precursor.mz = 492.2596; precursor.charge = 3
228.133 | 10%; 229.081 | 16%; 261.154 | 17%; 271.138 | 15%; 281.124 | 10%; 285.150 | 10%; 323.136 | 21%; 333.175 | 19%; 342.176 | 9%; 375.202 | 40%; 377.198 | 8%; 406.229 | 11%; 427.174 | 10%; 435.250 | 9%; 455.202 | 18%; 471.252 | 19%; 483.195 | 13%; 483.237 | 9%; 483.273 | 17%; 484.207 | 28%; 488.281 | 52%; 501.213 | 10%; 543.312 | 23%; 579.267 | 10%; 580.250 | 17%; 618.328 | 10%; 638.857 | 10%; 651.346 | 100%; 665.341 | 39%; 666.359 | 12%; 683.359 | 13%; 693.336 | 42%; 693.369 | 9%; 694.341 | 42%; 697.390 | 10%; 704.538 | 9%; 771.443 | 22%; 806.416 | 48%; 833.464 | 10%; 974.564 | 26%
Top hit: EAYHPILYLNNK, probability 0.90
PTMs: none; Monoisotopic mass: 1473.7616 Da; Precursor error: -3.1 ppm; Bonds covered: 5 of 11; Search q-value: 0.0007; Neutral mass: 1473.757 Da; Order taken from the database: E1-H4, P5-L7, N11-K12
Interpreted peaks: y5 (651.346), y4 (488.281), b7-H2O (806.416), b6-H2O (693.336), y3 (375.202), y8 (974.564), y4-NH3 (471.252), b5-H2O (580.250), y2 (261.154), b4-H2O (483.195), internal LN (228.133), b4 (501.213), internal LNN (342.176)

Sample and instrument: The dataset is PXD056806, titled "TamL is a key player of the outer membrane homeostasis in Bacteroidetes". Organism: Flavobacterium johnsoniae. The sample: medium: CYE medium. The proteins underwent trypsin digestion. Which instrument? timsTOF Pro.